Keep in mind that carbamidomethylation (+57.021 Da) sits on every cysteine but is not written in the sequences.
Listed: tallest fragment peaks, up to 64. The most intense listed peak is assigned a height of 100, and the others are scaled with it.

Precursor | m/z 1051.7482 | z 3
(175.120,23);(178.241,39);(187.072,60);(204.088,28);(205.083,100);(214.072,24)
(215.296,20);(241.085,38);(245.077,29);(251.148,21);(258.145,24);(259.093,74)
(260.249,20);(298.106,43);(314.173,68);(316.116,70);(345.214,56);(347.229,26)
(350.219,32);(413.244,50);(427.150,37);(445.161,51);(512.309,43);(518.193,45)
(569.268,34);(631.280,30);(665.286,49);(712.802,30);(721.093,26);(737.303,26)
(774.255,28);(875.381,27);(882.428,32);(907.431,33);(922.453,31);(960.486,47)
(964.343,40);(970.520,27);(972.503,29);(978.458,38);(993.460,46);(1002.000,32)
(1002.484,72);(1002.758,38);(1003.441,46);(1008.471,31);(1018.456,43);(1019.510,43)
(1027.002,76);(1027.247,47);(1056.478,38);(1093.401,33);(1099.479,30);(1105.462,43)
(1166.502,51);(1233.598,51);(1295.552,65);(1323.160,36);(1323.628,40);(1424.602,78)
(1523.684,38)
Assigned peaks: 964.343 -> y(9), 1093.401 -> y(10) +E, 245.077 -> b(2) +ED, 518.193 -> b(5) +MAA, 631.280 -> b(6) +L, 1003.441 -> b(9) +EKD, 1166.502 -> b(10) +Y, 1295.552 -> b(11) +E, 1424.602 -> b(12) +E, 712.802 -> b(12)++, 1523.684 -> b(13) +V, 259.093 -> y(2)-H2O, 316.116 -> y(3)-H2O, 445.161 -> y(4)-H2O, 314.173 -> int ALE
Candidate: EDMAALEKDYEEVGVDS[Phospho]VEGEGEEEGEE (85%) or something else (15%)
Elemental formula: C125H190N29O62PS; Calculated mass: 3152.2064 Da; Error: +5.2 ppm; Share of listed intensity explained: 30%; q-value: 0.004; Stretches of unproven order: E1-D2, M3-A5, E7-D9, G14-V18, G20-E28

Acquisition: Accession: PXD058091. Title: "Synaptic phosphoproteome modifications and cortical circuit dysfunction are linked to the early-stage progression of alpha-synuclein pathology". Origin (species): Mus musculus. Experimental condition: strain: C57; material: sensorimotor cortex homogenate; treatment: alpha-synuclein preformed fibrils; time: 3 months post-injection; extract: phosphopeptide enrichment (PolyMAC). The protein sample was treated with trypsin for digestion. The instrument in this experiment was Orbitrap Fusion Lumos; ions were fragmented by HCD.